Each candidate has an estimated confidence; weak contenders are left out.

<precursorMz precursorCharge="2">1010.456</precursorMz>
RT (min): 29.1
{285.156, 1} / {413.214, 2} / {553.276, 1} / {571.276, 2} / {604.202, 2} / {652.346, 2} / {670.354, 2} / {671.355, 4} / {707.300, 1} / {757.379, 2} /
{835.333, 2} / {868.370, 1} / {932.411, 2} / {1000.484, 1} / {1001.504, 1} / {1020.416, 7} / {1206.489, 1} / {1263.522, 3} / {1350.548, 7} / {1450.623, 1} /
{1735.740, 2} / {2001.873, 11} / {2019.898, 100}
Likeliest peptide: VGQQGTVSGWGGAENNDESK
P(correct): 0.90
Other candidates: none close
Chemical formula: C82H126N26O34 | Matched intensity: 87% | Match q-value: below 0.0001 | Protein: Complement component 1, s subcomponent (A0A674EWQ8) | Protein positions: 559-578 | Precursor neutral mass: 2018.897 Da
Fragment matches: {"2019.898": "parent", "1020.416": "y10", "1350.548": "y13", "1263.522": "y12", "670.354": "b7", "757.379": "b8", "571.276": "b6", "835.333": "y7", "1735.740": "y17", "932.411": "y18^2+", "652.346": "b7-18", "413.214": "b4", "1000.484": "b10", "553.276": "b6-18", "285.156": "b3", "868.370": "y17^2+", "1206.489": "y11"}

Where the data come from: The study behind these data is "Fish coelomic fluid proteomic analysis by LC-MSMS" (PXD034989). Whole fluids stacked on NuPAGE gel and in-gel trypsin digested; HPLC fractions digested in solution. nanoLC on Aurora C18 column with 120 min (fluids) or 40 min (fractions) gradient, timsTOF Pro PASEF DDA. Cleaved with trypsin. Mass spectrometer used: timsTOF Pro.